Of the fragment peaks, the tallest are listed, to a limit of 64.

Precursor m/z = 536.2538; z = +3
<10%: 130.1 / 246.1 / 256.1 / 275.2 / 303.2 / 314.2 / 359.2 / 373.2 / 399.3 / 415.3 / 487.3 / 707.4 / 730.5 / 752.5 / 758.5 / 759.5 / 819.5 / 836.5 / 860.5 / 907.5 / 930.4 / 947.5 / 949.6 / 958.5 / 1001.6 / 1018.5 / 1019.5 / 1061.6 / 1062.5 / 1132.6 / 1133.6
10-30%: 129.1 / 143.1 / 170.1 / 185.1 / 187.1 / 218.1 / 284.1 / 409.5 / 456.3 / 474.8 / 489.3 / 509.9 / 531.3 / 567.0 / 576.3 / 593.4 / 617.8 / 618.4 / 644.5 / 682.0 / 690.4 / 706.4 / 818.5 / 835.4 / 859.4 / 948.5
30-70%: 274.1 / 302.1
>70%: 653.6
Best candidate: DWASEAEKNSGGLSR
Conf.: 0.99
Molecular formula: C66H103N21O26
Calculated monoisotopic mass: 1605.7383 Da
Matched intensity: 47%
Cleavages seen: 8 of 14
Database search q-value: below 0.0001
Protein's organism: Mus musculus
Precursor neutral mass: 1605.740 Da
Assigned peaks: 274.1 -> a2+, 284.1 -> b2-H2O+, 302.1 -> b2+, 373.2 -> b3+, 415.3 -> y4-NH3+, 489.3 -> y5+, 509.9 -> y10++, 576.3 -> y6+, 617.8 -> y12++, 644.5 -> y13-H2O++, 653.6 -> y13++, 690.4 -> y7+, 818.5 -> y8+, 819.5 -> y8+ M+1, 930.4 -> y9-NH3+, 947.5 -> y9+, 1018.5 -> y10+, 1019.5 -> y10+ M+1

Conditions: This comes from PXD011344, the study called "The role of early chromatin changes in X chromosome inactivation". Source species: Mus musculus. Sample conditions: strain: TX1072 female embryonic stem cell line or derived clone; material: embryonic stem cell nuclear extract; extract: anti-FLAG immunoprecipitation, on-bead digest. Protease used: trypsin. MS/MS on Orbitrap Fusion, fragmentation by HCD. MS2 resolution: low (0.5 m/z tolerance).